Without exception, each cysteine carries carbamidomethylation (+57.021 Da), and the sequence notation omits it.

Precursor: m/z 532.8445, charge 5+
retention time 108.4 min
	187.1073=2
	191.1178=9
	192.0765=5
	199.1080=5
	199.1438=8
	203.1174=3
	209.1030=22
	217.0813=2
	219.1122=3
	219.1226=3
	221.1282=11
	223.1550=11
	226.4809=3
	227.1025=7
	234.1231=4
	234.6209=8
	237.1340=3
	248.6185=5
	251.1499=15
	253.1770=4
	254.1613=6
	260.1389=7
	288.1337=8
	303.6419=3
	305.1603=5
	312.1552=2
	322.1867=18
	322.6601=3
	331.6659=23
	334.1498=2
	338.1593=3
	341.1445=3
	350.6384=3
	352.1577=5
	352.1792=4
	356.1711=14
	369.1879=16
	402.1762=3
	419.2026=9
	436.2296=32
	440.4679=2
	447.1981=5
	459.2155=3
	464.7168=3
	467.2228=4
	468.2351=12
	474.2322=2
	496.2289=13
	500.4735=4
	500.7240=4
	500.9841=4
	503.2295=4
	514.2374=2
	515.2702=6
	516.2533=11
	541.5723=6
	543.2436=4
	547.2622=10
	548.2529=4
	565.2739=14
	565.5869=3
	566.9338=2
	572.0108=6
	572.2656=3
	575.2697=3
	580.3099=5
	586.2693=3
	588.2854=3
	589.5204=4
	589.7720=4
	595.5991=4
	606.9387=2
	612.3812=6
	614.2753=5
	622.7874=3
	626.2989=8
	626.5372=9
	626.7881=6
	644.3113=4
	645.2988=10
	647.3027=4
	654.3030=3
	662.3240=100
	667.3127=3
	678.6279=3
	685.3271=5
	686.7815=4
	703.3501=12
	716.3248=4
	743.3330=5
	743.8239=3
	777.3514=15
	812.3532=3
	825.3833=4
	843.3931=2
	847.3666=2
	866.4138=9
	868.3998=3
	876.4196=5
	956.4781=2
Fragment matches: y(2) 322.1867, y(3) 436.2296, y(4) 565.2739, y(5) 662.3240, y(5)++ 331.6659, y(6) 777.3514, y(7) 876.4196, y(16)+++ 678.6279, y(17)+++ 716.3248, y(21)+++ 868.3998, b(5) 514.2374, b(8) 843.3931, b(9) 956.4781, b(15)+++ 595.5991, y(2)-NH3 305.1603, y(3)-NH3 419.2026, y(4)-H2O 547.2622, y(5)-H2O 644.3113, y(5)-NH3 645.2988, y(5)-H2O++ 322.6601, b(3)-H2O 288.1337, b(5)-H2O 496.2289, b(5)-H2O++ 248.6185, b(8)-H2O 825.3833, int FA-CO 191.1178, int PE-CO 199.1080, int AH 209.1030, int SE 217.0813, int FA 219.1122, int HL-CO 223.1550, int PE 227.1025, int HV 237.1340, int HL 251.1499, int VDP 312.1552, int PEN 341.1445, int FAH 356.1711, int HLSE 467.2228
Suggested sequence: GTFAHLSELHCDKLHVDPENFR and a calcium ion in place of two protons (+37.947 Da), position not fixed by the fragments [probable, 90%]

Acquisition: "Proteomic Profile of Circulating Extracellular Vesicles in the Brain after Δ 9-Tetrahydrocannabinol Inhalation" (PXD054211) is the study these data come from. Species of origin: Rattus norvegicus. The sample: strain: Wistar; material: cerebrospinal fluid extracellular vesicles; extract: size-exclusion EV isolation, RIPA lysis, tryptic digest. Enzyme: trypsin. The experiment used Q Exactive HF-X as its mass spectrometer.